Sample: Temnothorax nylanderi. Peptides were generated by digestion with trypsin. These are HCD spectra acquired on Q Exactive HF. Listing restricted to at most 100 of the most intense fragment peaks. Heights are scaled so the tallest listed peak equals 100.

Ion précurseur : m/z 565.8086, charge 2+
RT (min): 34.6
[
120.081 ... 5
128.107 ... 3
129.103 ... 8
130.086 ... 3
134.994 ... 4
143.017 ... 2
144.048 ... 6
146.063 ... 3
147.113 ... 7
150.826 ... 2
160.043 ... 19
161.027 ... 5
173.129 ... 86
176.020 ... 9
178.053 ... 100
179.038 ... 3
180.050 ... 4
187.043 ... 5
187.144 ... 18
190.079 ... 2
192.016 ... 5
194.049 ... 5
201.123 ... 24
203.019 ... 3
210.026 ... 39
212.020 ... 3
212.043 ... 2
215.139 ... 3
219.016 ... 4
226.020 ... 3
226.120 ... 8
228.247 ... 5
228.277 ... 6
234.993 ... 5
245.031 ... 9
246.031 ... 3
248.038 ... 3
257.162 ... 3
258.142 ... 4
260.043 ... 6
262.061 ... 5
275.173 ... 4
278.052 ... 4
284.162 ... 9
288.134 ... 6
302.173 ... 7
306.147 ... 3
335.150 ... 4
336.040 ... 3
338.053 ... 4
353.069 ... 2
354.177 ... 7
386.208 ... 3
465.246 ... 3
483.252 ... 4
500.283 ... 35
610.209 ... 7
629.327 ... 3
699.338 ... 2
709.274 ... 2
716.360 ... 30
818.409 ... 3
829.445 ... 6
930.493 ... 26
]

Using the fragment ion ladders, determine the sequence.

The precursor, m/z 565.8086 with charge state 2+, has neutral mass 1129.603 Da.

The y ions, taken from the C-terminus, build up from water plus a proton (19.018):
y1 147.113: +128.095 = K
y2 275.173: +128.060 = Q
y4 500.283: +225.110 = perhaps P + Q (order unknown)
y5 629.327: +129.044 = E
y6 716.360: +87.033 = S
y7 829.445: +113.085 = L/I
y8 930.493: +101.048 = T
Delta mass, final y ion to intact peptide (MH+): 200.12 = perhaps L/I + S, or T + V (order unknown)

b ions in order from the N-terminus, measured from a proton (1.007):
b2 201.123: +200.116 = perhaps L/I + S, or T + V (order unknown)
b3 302.173: +101.050 = T

Combined: [200.116 Da]TLSE[225.110 Da]QK. These steps give only the mass of each gap. I and L are not distinguished.

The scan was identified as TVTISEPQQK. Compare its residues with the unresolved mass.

TV weighs 200.116, for the gap of 200.116.
PQ weighs 225.111, for the gap of 225.110.
The whole peptide comes to 1129.598 Da, against 1129.603 measured.

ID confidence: 99%
Interpreted peaks:
y1-H2O	129.103
y1-NH3	130.086
y1	147.113
a2	173.129
int TI-CO	187.144
b2	201.123
int TI	215.139
int PQ	226.120
y2-H2O	257.162
y2-NH3	258.142
y2	275.173
b3-H2O	284.162
b3	302.173
int PQQ	354.177
y3-NH3	386.208
y4	500.283
y5	629.327
y6-NH3	699.338
y6	716.360
y7	829.445
y8	930.493